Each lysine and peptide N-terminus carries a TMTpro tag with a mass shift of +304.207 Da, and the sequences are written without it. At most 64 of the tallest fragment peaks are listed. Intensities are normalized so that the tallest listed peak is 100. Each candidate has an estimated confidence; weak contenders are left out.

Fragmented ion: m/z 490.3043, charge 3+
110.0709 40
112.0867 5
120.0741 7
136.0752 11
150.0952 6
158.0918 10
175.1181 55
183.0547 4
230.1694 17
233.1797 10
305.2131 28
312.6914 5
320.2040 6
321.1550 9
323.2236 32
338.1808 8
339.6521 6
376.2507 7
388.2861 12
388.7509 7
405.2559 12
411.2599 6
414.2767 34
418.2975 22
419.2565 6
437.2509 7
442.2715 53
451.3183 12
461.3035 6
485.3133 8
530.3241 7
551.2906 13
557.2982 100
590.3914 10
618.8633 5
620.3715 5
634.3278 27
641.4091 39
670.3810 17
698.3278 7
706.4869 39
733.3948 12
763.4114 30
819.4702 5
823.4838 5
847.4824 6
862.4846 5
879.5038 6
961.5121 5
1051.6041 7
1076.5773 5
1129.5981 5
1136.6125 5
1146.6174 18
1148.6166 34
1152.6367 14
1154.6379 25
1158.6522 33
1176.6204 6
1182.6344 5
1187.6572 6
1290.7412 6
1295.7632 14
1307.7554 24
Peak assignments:
mz,ion
112.0867,R-17 immonium
158.0918,y1-17
175.1181,y1
305.2131,cleaved tag
411.2599,y4^2+
418.2975,b1
590.3914,y2-17
706.4869,y3
763.4114,b4
862.4846,b5
1051.6041,y6
Likeliest peptide: LTEDVKR 95%
PTMs: only the fixed ones; Chemical formula: C52[13C]14H115N13[15N]4O19; Intensity explained: 22%; Bonds covered: 5 of 6; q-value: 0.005; Observed mass: 1467.891 Da; Residues the ladder does not order: T2-E3

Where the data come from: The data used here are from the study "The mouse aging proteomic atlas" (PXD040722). Sample: Mus musculus. Sample details: strain: C57BL/6J; genotype: wild type; mixed in run: ages 6, 15, 24 and 30 months. The digesting enzyme was trypsin. The mass spectrometer was Orbitrap Fusion Lumos.